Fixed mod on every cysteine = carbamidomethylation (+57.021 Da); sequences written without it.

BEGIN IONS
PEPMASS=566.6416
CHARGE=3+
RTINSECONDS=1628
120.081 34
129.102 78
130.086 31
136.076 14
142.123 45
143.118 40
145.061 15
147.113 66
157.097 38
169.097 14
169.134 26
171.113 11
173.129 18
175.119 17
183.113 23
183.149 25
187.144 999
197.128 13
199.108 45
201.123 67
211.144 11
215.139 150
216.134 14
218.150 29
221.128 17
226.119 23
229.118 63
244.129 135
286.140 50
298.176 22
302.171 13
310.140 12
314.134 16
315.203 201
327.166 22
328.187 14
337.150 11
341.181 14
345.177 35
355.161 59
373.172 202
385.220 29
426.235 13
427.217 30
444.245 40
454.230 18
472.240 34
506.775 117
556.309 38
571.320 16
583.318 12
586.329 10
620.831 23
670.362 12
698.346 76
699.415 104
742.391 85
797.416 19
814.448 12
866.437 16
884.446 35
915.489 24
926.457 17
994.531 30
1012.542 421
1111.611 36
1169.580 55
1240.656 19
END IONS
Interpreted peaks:
y1 147.11
y2 218.15
y3 315.20
y5 586.33
y6 699.42
y7 814.45
y8 915.49
y9 1012.54
y9^2 506.78
y10 1111.61
y10^2 556.31
y11 1240.66
y11^2 620.83
y12^2 670.36
y14^2 742.39
b2 215.14
b3 302.17
y1-H2O 129.10
y1-NH3 130.09
y2-NH3 201.12
y3-NH3 298.18
y7-NH3 797.42
y9-H2O 994.53
b2-H2O 197.13
b4-H2O 341.18
a2 187.14
SG internal 145.06
GV internal 157.10
PA internal 169.10
PT-CO internal 171.11
PT internal 199.11
SGV-H2O internal 226.12
VE internal 229.12
SGV internal 244.13
GVE internal 286.14
PTD internal 314.13
VEV internal 328.19
SGVE internal 373.17
DLR internal 385.22
EVPT internal 427.22
PTDLR internal 583.32
PTDLRD internal 698.35
Best hit: TISGVEVPTDLRDPAK
Confidence: 0.99
Modified residues: none
Formula: C73H124N20O26
Theoretical neutral mass: 1696.8996 Da
Precursor mass error: +2.0 ppm
Backbone bonds with an ion: 13 of 15
From protein: Membrane protein (VSAL_II0322, B6EQU8)
Residues: 261-276
Observed mass: 1696.903 Da
Order not fixed by the main ion series: T1-I2, R12-D13

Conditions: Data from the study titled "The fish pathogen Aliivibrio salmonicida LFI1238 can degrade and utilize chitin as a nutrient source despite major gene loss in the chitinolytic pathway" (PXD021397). The sample was prepared from Aliivibrio salmonicida LFI1238. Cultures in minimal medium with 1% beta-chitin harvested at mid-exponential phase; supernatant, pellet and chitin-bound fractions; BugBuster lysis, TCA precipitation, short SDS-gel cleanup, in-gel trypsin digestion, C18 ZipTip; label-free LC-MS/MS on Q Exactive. Sample conditions: strain: LFI1238; medium: minimal medium with 1% beta-chitin as sole carbon source; time: mid-exponential phase. The protein sample was treated with trypsin for digestion. MS2 spectra: HCD, acquired on Q Exactive.